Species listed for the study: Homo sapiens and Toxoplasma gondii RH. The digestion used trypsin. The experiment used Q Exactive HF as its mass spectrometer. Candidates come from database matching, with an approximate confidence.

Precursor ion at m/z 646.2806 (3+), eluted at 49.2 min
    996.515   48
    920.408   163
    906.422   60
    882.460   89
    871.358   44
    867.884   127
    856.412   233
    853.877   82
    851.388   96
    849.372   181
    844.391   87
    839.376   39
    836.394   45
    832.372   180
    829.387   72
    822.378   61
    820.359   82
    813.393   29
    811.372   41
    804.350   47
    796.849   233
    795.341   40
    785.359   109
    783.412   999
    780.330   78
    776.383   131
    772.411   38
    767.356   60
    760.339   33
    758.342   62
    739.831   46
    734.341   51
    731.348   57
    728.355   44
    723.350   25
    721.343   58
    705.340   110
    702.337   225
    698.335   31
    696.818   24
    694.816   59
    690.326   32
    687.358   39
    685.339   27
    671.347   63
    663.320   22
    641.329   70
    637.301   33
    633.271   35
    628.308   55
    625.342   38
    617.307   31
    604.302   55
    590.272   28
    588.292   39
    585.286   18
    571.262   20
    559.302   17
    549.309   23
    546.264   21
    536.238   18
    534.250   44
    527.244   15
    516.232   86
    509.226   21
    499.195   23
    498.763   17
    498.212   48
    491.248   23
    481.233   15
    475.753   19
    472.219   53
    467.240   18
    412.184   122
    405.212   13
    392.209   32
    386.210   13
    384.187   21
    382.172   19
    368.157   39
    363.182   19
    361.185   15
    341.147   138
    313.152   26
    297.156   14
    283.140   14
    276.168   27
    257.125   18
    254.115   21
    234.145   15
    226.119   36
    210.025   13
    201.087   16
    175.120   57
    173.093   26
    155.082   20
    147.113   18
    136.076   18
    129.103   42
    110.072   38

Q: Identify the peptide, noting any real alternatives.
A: QQQMMNQQAM[Oxidation]GGPQGMR
Estimated probability: 99%
Close rivals: n/a

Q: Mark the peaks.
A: y1 = 175.120, y3 = 363.182, y5 = 588.292, y7 = 702.337, y8 = 849.372, y9 = 920.408, b2 = 257.125, y5-NH3 = 571.262, y9-CH4SO = 856.412, b3-NH3 = 368.157, b4-H2O = 498.212, b4-NH3 = 499.195, b7-H2O = 871.358